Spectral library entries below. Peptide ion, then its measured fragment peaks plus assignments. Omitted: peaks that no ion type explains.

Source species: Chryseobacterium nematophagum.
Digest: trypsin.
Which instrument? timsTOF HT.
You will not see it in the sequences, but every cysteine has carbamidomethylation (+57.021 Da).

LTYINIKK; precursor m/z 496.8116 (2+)
275.204: 5 = y2
388.295: 7 = y3
391.200: 15 = internal YIN
485.307: 7 = y4-NH3
492.243: 5 = internal TYIN
502.337: 21 = y4
605.328: 5 = b5
615.421: 30 = y5
761.455: 5 = y6-NH3
778.482: 100 = y6
862.506: 4 = y7-NH3
879.531: 72 = y7
Assignment confidence: 0.99

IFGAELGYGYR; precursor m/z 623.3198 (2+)
233.164: 3 = a2
318.183: 5 = b3
395.205: 4 = y3
405.180: 5 = internal FGAE
429.214: 1 = y7(2+)
490.265: 4 = a5
518.265: 4 = b5
558.268: 5 = y4
615.290: 46 = y5
728.374: 31 = y6
857.416: 25 = y7
928.454: 14 = y8
968.454: 2 = y9-NH3
985.475: 100 = y9
1132.545: 31 = y10
Assignment confidence: 0.99